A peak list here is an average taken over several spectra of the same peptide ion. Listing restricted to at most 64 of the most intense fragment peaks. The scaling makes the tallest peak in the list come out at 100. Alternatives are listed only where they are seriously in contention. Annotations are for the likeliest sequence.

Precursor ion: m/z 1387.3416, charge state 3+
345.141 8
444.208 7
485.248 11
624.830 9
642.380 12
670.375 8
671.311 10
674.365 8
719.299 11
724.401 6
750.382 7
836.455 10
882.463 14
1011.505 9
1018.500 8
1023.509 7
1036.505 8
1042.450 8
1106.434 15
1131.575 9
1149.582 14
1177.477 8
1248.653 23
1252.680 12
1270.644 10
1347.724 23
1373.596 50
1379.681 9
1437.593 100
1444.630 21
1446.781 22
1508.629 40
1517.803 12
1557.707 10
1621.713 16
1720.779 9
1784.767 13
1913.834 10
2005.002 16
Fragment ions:
485.248 → y_3
671.311 → y_5
1106.434 → y_9
1177.477 → y_10
1437.593 → y_12
719.299 → y_12^2+
1508.629 → y_13
1621.713 → y_14
1784.767 → y_15
750.382 → b_7
1036.505 → b_10
1149.582 → b_11
1248.653 → b_12
624.830 → b_12^2+
1347.724 → b_13
674.365 → b_13^2+
1446.781 → b_14
1517.803 → b_15
1042.450 → y_9-64
1373.596 → y_12-64
1444.630 → y_13-64
1557.707 → y_14-64
1720.779 → y_15-64
1018.500 → b_10-18
1131.575 → b_11-18
836.455 → b_17-18^2+
1023.509 → b_21-18^2+
Suggested sequence: LEEHGALANTIVVVATASESAALQYLAPYAGC[Carbamidomethyl]AM[Oxidation]GEYFR 90%
Modifications: carbamidomethylation on C32 and oxidation on M34; Formula: C184H283N47O59S2; Theoretical neutral mass: 4159.0031 Da; Matched intensity: 80%

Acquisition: The sample was obtained from Escherichia coli. The fragmentation method was HCD.